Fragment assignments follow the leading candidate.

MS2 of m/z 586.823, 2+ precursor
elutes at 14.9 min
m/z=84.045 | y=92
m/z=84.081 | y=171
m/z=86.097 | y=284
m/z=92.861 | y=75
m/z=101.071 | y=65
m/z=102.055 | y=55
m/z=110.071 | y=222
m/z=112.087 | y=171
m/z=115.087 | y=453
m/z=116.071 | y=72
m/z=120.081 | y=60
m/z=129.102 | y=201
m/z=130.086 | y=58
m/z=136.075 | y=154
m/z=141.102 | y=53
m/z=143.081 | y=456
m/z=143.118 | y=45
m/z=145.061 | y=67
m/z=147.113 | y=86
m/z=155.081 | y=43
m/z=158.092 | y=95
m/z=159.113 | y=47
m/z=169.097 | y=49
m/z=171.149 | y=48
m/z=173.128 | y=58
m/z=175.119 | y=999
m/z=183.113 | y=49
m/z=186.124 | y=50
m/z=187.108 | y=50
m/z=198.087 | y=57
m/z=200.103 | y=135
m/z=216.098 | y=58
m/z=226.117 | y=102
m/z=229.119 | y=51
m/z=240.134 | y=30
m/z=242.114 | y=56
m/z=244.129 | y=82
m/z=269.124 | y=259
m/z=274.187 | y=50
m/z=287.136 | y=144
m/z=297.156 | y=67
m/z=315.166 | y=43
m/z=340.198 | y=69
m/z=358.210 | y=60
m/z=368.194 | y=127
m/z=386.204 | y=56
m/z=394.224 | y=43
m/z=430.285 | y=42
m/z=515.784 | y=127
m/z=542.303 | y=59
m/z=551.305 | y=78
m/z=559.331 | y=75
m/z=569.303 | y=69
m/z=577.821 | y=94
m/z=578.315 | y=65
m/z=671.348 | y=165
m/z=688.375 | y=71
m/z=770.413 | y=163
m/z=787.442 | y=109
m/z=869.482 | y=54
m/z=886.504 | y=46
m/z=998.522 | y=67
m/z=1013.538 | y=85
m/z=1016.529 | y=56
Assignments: 175.12 is y1+, 430.29 is y3+, 559.33 is y4+, 688.38 is y5+, 787.44 is y6+, 394.22 is y6++, 886.50 is y7+, 515.78 is y9++, 551.31 is y10++, 143.08 is b2+, 200.10 is b3+, 287.14 is b4+, 386.20 is b5+, 998.52 is b10+, 158.09 is y1-NH3+, 542.30 is y4-NH3+, 671.35 is y5-NH3+, 770.41 is y6-NH3+, 869.48 is y7-NH3+, 1013.54 is y9-NH3+, 269.12 is b4-H2O+, 368.19 is b5-H2O+, 115.09 is a2+, 358.21 is a5+, 577.82 is precursor-H2O++, 578.32 is precursor-NH3++, 145.06 is int. GS, 159.11 is int. SV-CO, 169.10 is int. SV-H2O, 187.11 is int. SV, 198.09 is int. AGS-H2O, 216.10 is int. AGS, 226.12 is int. GSV-H2O, 229.12 is int. VE, 244.13 is int. GSV, 315.17 is int. AGSV, 84.05 is immonium E-H2O, 102.06 is immonium E, 112.09 is immonium R-NH3
Match: AAGSVVEEVRR 0.99
Monoisotopic mass: 1171.6309 Da; Bonds covered: 9 of 10; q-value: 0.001; Stretches of unproven order: V9-R10

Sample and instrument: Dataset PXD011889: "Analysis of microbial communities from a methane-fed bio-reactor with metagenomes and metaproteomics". Conditions of this sample: organism: bioreactor microbial community (Methylocystis, Pseudoxanthomonas, Meiothermus); treatment: methane with selenate as electron acceptor. Proteins were cut into peptides with trypsin. These are HCD spectra acquired on Q Exactive Plus.